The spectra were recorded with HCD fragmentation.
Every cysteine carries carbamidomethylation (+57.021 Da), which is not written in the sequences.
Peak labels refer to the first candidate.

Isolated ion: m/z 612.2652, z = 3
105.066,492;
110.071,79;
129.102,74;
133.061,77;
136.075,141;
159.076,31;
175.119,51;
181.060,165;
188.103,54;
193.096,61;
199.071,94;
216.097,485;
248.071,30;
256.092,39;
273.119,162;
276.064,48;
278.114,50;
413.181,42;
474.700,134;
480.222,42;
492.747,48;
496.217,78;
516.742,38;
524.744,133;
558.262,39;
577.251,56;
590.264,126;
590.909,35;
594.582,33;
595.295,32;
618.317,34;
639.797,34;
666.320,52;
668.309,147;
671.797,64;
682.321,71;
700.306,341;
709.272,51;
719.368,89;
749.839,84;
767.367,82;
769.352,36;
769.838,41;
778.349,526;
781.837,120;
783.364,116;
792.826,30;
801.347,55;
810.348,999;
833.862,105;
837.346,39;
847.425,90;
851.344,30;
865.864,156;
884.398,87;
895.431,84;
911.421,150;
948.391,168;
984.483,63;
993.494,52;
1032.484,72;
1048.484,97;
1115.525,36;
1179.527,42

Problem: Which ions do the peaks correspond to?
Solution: [(110.071, "imm. H"), (136.075, "imm. Y"), (175.119, "y1"), (188.103, "a2"), (199.071, "b2-NH3"), (216.097, "b2"), (256.092, "b3-NH3"), (273.119, "b3"), (278.114, "int(GYG)"), (492.747, "y9-CH4SO++"), (496.217, "y4"), (524.744, "y9++"), (558.262, "y10-CH4SO++"), (590.264, "y10++"), (618.317, "y6-CH4SO"), (639.797, "y11-CH4SO++"), (668.309, "y12-CH4SO++"), (671.797, "y11++"), (682.321, "y6"), (700.306, "y12++"), (719.368, "y7-CH4SO"), (749.839, "y13-CH4SO++"), (778.349, "y14-CH4SO++"), (781.837, "y13++"), (783.364, "y7"), (801.347, "y14-H2O++"), (810.348, "y14++"), (847.425, "y8-CH4SO"), (865.864, "y15-NH3++"), (911.421, "y8"), (984.483, "y9-CH4SO"), (1048.484, "y9"), (1115.525, "y10-CH4SO"), (1179.527, "y10")]

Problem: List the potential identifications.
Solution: SQGYGYMHQTSVSSM(+15.99)R
Estimated confidence: near certain
Runners-up: none close

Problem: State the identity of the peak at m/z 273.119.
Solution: m/z 273.119 is labelled b3, which refers to the first 3 residues (SQG), charge 1+.